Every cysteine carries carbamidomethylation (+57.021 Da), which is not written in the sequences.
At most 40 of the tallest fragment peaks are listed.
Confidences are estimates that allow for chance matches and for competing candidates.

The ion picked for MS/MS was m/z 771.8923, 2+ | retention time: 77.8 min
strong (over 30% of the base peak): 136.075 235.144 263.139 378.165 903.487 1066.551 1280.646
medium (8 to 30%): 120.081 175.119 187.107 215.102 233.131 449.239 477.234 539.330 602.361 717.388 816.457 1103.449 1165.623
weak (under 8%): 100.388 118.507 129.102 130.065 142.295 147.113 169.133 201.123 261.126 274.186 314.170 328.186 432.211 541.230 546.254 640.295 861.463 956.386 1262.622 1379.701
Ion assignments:
175.119,y1
274.186,y2
602.361,y5
717.388,y6
816.457,y7
903.487,y8
1066.551,y9
1165.623,y10
1280.646,y11
263.139,b2
378.165,b3
477.234,b4
640.295,b5
235.144,a2
449.239,a4
187.107,internal-SV
215.102,internal-VD
314.170,internal-VDV
136.075,immonium Y
Peptide: YVDVYSVDNTLVR (almost certain)
PTMs: none | Elemental formula: C69H107N17O23 | Mass error: -1.6 ppm | Intensity explained: 85% | Bond coverage: 9 of 12 | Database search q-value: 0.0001 | Neutral mass: 1541.770 Da | Order not fixed by the main ion series: Y1-V2, N9-L11

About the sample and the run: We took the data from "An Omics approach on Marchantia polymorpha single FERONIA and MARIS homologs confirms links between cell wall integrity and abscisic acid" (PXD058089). The sample derives from Marchantia polymorpha. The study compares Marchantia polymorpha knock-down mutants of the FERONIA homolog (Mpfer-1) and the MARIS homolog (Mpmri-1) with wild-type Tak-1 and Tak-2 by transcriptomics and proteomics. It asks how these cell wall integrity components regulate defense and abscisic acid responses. Recorded for this sample: run type: fraction series; material: thallus with rhizoids; pooled conditions: Tak-1, Tak-2, Mpfer-1, Mpmri-1; extract: strong cation exchange fractionation; fraction: SCX fraction 6. Cleavage enzyme: trypsin. Fragmentation by HCD; spectra measured on Q Exactive Plus.